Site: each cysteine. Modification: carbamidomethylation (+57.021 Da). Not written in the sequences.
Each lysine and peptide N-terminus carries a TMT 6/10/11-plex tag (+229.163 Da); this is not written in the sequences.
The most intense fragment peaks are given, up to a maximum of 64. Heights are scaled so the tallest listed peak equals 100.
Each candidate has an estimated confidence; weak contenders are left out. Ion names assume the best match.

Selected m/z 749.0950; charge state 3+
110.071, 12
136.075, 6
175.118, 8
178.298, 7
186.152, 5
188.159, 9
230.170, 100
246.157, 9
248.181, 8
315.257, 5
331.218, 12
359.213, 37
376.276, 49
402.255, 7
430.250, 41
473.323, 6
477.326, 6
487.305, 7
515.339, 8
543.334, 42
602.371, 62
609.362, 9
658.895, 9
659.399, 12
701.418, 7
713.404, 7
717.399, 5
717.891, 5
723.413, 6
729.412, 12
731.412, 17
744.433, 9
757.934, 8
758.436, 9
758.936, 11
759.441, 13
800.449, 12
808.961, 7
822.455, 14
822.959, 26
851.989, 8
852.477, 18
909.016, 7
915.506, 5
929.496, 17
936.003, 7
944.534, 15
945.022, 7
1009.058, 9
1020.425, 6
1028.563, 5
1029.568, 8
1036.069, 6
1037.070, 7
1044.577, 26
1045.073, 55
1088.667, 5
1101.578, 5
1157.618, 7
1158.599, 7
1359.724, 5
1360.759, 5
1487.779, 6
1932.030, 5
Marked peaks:
376.276	y1
602.371	y3
731.412	y4
1088.667	y5
609.362	y6^2
658.895	y7^2
723.413	y8^2
758.936	y9^2
359.213	b1
430.250	b2
543.334	b3
729.412	b4
800.449	b5
929.496	b6
1028.563	b7
757.934	b9^2
822.455	b10^2
487.305	y2-18
713.404	y4-18
331.218	a1
402.255	a2
515.339	a3
701.418	a4
230.170	whole tag
659.399	y7^2 isotope
758.436	b9^2 isotope
759.441	y9^2 isotope
822.959	b10^2 isotope
Peptide call: EAIWAEVEKEPEK - very strong
Precursor mass error: +1.0 ppm | Share of listed intensity explained: 63% | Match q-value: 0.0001 | Measured neutral mass: 2244.263 Da | Order not fixed by the main ion series: P11-E12

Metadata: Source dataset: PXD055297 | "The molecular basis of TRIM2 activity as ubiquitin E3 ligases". Species in the dataset: Homo sapiens and Mus musculus. Sample conditions: method: TMT isobaric labelling, high pH reversed-phase fractionation, nanoLC-MS/MS DDA; fraction: fraction 11. Proteolysis was carried out with trypsin. Fragmentation type: HCD.